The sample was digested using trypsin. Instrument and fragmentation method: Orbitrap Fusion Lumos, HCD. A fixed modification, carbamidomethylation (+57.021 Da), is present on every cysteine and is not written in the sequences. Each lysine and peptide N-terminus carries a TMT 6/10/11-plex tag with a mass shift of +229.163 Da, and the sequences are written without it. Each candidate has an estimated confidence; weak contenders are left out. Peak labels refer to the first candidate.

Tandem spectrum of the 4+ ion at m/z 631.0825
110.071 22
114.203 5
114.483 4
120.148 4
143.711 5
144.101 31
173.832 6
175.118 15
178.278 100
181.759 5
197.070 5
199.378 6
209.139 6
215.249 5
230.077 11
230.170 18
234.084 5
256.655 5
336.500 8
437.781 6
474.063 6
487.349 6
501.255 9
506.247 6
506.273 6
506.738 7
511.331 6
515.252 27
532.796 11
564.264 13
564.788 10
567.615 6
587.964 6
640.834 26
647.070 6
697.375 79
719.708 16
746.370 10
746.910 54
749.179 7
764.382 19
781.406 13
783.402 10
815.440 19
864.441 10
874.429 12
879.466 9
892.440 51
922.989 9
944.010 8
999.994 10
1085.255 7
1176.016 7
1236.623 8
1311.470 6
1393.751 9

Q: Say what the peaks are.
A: H immonium = 110.071, y(1) = 175.118, cleaved tag = 230.170, b(7)-H2O++ = 506.247, b(7)-NH3++ = 506.738, b(7)++ = 515.252, y(7)++ = 532.796, b(3) = 564.264, b(8)++ = 564.788, y(9)++ = 640.834, y(10)++ = 697.375, b(5)-H2O = 746.370, y(11)++ = 746.910, b(5) = 764.382, y(12)++ = 815.440, a(6) = 864.441, b(6)-H2O = 874.429, y(13)++ = 879.466, b(6) = 892.440, y(14)++ = 922.989, y(10) = 1393.751

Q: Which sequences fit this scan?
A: SSCISQHVISEAKGPCFR [0.99]

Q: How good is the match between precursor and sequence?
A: The calculated value is m/z 631.0818, and the resulting error is +1.0 ppm.

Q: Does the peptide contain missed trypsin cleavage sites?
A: Yes: after K13 (1 in all).

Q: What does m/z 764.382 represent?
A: The m/z 764.382 peak is b(5), meaning the first 5 residues (SSCIS), charge 1+.

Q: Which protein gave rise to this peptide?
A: Latent transforming growth factor beta binding protein 4 (LTBP4, A0A8C0S9E3, Canis lupus), residues 432 to 449.